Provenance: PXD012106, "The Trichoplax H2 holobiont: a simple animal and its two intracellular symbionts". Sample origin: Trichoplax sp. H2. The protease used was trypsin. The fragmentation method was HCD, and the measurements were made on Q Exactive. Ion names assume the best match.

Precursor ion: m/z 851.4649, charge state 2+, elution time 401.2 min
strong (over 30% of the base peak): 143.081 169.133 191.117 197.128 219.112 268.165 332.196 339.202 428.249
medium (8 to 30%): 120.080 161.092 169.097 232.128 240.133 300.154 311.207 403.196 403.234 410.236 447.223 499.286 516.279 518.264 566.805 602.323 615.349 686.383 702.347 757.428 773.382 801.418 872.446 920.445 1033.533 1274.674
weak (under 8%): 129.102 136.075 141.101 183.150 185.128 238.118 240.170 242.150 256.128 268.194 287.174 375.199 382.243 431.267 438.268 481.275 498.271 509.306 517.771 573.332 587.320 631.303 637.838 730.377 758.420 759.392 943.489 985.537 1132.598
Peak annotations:
161.092  y2 +AA
232.128  y3 +A
428.249  y5 +PV
499.286  y6 +A
219.112  b2 +AF
332.196  b3 +L
403.234  b4 +A
518.264  b5 +D
702.347  b7 +PS
773.382  b8 +A
920.445  b9 +F
1033.533  b10 +I
1132.598  b11 +V
1274.674  b13 +AA
143.081  y2-H2O
191.117  a2
238.118  int PSA-H2O
240.133  int AAP
242.150  int VAA
256.128  int PSA
268.165  int APV
300.154  int LAD
339.202  int VAAP
403.196  int PSAF
431.267  int AFIV
447.223  int FLAD
516.279  int PSAFI
615.349  int PSAFIV
120.080  Imm-F
Proposed peptide: AFLADPSAFIVAAPVAAA
Match confidence: secure
Modifications: none
Theoretical neutral mass: 1700.9138 Da
Intensity explained: 63%
Bonds covered: 13 of 17
Protein: 60S acidic ribosomal protein P0 (TRIADDRAFT_63360, B3S429)
Residues: 267-284
Termini: one end was not made by the enzyme